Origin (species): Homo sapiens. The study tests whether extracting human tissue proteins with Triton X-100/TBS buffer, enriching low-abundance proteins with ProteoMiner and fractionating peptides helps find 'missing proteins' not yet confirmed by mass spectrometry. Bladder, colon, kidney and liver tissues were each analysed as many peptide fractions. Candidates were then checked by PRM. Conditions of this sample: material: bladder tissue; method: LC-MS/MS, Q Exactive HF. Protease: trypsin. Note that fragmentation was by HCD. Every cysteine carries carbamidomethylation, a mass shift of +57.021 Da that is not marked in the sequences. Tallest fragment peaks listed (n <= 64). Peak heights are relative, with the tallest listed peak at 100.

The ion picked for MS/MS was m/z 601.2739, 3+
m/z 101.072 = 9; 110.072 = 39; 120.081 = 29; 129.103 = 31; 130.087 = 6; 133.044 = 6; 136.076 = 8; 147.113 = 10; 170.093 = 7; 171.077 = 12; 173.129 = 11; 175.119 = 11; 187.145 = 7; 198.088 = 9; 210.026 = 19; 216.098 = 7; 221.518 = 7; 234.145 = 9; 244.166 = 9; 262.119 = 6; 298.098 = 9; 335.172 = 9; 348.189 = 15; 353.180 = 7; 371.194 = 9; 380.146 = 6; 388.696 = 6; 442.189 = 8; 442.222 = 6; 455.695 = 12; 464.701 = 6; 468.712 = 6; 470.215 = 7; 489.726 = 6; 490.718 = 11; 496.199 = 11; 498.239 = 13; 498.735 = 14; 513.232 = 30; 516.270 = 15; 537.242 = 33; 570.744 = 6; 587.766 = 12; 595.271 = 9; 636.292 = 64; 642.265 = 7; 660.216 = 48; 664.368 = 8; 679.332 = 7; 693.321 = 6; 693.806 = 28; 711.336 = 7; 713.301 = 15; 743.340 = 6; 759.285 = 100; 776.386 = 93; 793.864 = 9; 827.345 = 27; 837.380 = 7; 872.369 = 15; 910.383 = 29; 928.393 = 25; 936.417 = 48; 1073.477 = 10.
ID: QSTVDPTHCPYGHFR, 99%
Share of listed intensity explained: 50%
Backbone bonds with an ion: 12 of 14
From protein: Protein O-mannose kinase (POMK, Q9H5K3)
Measured neutral mass: 1800.800 Da
Order taken from the database: G12-F14
Fragment ions: 101.072: a1; 110.072: H immonium; 120.081: F immonium; 133.044: C(cam) immonium; 136.076: Y immonium; 175.119: y1; 198.088: b2-H2O; 216.098: b2; 298.098: internal HC; 388.696: y6++; 442.222: y3-NH3; 468.712: y7++; 496.199: internal PTHC; 513.232: b5-H2O; 516.270: y4; 537.242: y8++; 587.766: y9++; 595.271: precursor-H2O+++; 636.292: y10++; 679.332: y5; 693.806: y11++; 711.336: b7-H2O; 743.340: y12++; 776.386: y6; 793.864: y13++; 837.380: y14++; 936.417: y7; 1073.477: y8